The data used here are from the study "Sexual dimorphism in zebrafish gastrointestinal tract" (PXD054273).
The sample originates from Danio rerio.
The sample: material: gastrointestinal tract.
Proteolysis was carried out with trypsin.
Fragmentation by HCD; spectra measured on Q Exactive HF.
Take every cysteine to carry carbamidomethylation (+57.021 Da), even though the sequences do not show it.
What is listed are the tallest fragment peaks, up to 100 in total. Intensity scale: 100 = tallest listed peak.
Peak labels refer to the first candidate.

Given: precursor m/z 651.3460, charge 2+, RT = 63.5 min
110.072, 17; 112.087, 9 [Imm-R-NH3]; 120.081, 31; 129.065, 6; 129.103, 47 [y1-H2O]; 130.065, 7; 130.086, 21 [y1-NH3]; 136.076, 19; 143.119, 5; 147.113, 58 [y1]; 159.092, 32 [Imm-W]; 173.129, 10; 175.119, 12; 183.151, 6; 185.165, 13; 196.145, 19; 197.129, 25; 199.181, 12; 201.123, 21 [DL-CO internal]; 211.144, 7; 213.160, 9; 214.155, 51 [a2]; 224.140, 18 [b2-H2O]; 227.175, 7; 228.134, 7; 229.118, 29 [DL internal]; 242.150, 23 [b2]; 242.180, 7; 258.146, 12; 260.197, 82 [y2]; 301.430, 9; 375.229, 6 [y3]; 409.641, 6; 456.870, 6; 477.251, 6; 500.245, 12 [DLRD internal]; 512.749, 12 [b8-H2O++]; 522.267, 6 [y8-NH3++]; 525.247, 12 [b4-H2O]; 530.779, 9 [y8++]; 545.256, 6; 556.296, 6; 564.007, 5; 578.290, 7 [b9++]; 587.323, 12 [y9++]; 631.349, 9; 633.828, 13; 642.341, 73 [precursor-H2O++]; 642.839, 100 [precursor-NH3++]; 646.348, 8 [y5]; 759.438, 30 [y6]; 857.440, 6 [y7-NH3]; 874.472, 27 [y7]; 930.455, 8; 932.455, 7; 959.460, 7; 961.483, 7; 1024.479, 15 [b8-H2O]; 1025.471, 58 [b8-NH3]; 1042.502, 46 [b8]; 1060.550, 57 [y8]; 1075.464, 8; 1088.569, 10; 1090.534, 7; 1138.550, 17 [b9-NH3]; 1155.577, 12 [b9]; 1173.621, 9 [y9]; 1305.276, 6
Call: QLWDLRDDLK
Chance of being right: 0.99
Alternatives: none
Modifications: none; Theoretical neutral mass: 1300.6776 Da; Precursor error: -0.1 ppm; Share of listed intensity explained: 72%; Bond coverage: 8 of 9; Protein match: Myxovirus (Influenza virus) resistance G isoform X1 (mxg, A0A8M3APM4); Protein positions: 346-355; Species: Danio rerio; Neutral mass: 1300.677 Da; Residues the ladder does not order: R6-D7